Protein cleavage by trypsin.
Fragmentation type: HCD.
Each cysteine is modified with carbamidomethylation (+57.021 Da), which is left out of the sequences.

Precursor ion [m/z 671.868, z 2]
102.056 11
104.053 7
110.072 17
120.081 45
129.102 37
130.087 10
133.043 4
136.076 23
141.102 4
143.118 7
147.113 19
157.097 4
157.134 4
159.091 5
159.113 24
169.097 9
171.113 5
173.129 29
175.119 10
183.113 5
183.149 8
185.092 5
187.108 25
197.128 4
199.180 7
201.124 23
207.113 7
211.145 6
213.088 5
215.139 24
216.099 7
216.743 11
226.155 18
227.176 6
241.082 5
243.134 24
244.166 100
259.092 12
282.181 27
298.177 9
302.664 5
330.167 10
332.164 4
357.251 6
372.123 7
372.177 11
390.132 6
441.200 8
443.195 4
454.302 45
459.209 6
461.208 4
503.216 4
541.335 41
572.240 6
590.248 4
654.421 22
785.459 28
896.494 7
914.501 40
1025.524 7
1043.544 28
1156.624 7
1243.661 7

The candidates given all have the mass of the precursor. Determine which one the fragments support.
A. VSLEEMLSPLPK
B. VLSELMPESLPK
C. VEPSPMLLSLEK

Answer: A (VSLEEMLSPLPK). Matches (b and y ions) = 12 for A, 6 for B and 2 for C.

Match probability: 99%
Fragment matches: imm E 102.056; imm M 104.053; y1-H2O 129.102; y1-NH3 130.087; y1 147.113; internal SP-CO 157.097; a2 159.113; b2-H2O 169.097; internal SL-CO 173.129; internal SL-H2O 183.113; internal PL-CO 183.149; internal SP 185.092; b2 187.108; internal SL 201.124; internal PL 211.145; internal LE-CO 215.139; y2-H2O 226.155; internal EE-H2O 241.082; internal LE 243.134; y2 244.166; internal EE 259.092; b3-H2O 282.181; internal LSP 298.177; internal SLE 330.167; internal MLS 332.164; y3 357.251; internal EEM-H2O 372.123; internal LEE 372.177; internal EEM 390.132; y4 454.302; internal SLEE 459.209; internal EMLS 461.208; internal LEEM 503.216; y5 541.335; y6 654.421; y7 785.459; y8-H2O 896.494; y8 914.501; y9-H2O 1025.524; y9 1043.544; y10 1156.624; y11 1243.661